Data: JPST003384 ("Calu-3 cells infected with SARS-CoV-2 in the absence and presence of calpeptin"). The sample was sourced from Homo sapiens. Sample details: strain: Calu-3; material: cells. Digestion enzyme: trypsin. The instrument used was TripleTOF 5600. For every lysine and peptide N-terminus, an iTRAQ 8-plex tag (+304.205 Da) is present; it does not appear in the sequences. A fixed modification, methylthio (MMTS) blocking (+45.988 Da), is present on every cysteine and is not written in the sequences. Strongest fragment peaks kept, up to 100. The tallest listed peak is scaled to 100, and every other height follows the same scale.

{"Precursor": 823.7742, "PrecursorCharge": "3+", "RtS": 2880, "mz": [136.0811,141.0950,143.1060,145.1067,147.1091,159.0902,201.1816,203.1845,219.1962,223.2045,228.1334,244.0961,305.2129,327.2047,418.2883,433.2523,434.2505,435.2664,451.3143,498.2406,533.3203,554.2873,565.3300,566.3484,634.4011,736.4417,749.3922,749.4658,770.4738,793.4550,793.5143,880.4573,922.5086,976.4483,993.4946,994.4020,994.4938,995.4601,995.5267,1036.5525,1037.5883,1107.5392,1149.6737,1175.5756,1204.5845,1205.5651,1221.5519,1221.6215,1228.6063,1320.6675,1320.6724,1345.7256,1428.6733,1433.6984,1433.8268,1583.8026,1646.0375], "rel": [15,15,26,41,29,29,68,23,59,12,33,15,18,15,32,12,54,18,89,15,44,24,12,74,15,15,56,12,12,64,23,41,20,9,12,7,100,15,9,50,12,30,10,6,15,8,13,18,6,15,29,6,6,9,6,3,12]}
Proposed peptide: EVTDMNLNVINEGGIDK, probability 0.99
Modifications: only the fixed ones; Formula: C91[13C]14H177N27[15N]2O36S; Precursor error: -1.4 ppm; Share of listed intensity explained: 41%; Bond coverage: 11 of 16; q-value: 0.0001; Protein match: Protein Niban 2 (NIBAN2, Q96TA1); Taxon: Homo sapiens; Measured neutral mass: 2468.301 Da; Order not shown by the fragments: T3-D4, M5-N8, G14-I15
Peaks accounted for: 451.3143: y1 | 566.3484: y2 | 736.4417: y4 | 793.4550: y5 | 922.5086: y6 | 1036.5525: y7 | 434.2505: b1 | 533.3203: b2 | 749.3922: b4 | 1221.6215: b8 | 1320.6724: b9 | 1345.7256: y10-NH3 | 976.4483: b6-H2O | 1204.5845: b8-NH3 | 228.1334: internal-GGI | 305.2129: intact tag